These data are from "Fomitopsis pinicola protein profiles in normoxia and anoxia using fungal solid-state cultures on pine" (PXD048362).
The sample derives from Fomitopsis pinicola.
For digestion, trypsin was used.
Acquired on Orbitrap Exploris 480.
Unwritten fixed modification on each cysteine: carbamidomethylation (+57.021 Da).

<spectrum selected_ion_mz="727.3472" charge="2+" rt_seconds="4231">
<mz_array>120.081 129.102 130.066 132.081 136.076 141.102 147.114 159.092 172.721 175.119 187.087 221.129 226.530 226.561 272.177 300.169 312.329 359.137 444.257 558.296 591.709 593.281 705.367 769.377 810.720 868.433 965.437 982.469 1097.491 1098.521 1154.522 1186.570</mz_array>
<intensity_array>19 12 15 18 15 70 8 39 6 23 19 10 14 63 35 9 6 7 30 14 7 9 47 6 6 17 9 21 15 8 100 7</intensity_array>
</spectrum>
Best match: LWGDNYFNPATR
Confidence in the match: very high, 99%
PTMs: none; Formula: C67H92N18O19; Calculated monoisotopic mass: 1452.6786 Da; Precursor mass error: +0.8 ppm; Cleavages seen: 8 of 11; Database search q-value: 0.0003; Source protein: Elongation factor 2 (FOMPIDRAFT_1023239, S8E972); Measured neutral mass: 1452.680 Da
Ion assignments:
immonium F: 120.08
immonium Y: 136.08
immonium W: 159.09
y1: 175.12
a2: 272.18
b2: 300.17
int(WGD): 359.14
y4: 444.26
y5: 558.30
y6: 705.37
y7: 868.43
y8-NH3: 965.44
y8: 982.47
y9: 1097.49
y10: 1154.52